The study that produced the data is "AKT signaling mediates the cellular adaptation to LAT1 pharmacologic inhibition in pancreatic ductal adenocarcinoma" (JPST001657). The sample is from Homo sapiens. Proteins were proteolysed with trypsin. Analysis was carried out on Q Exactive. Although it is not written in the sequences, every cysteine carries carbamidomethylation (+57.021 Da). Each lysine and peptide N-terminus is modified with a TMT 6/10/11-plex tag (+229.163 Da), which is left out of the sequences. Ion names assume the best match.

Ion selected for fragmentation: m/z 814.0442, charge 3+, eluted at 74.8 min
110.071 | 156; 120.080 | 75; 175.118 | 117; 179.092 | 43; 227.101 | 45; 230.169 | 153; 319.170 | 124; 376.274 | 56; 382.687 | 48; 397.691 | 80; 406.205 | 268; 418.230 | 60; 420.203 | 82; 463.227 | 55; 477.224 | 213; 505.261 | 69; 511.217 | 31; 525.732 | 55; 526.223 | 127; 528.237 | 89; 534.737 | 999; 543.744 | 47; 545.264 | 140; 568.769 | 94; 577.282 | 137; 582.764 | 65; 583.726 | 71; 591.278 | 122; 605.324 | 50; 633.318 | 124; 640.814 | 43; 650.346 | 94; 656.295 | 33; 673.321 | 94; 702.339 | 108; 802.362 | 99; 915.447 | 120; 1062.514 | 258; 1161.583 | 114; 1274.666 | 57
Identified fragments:
110.071 → imm. H
120.080 → imm. F
175.118 → y1
227.101 → int PE
230.169 → whole tag
319.170 → y3
418.230 → b2
420.203 → b6-98^2+
477.224 → b7-98^2+
505.261 → b3
528.237 → y5-17
534.737 → b8-98^2+
545.264 → y5
583.726 → b8^2+
591.278 → b9-98^2+
605.324 → a4
633.318 → b4
640.814 → b10-98^2+
656.295 → y6-17
673.321 → y6
702.339 → b5-98
802.362 → y7
915.447 → y8
1062.514 → y9
1161.583 → y10
1274.666 → y11
First choice: GMSQS(ph)HNDLVFLEQPEGSR
Conf.: 99%
Calculated monoisotopic mass: 2439.1093 Da | Precursor mass error: +0.6 ppm | Backbone bonds with an ion: 12 of 18 | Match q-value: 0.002 | Source protein: C2 domain-containing protein 2 (C2CD2, Q9Y426) | Location: 645-663 | Cleavage: one end was not made by the enzyme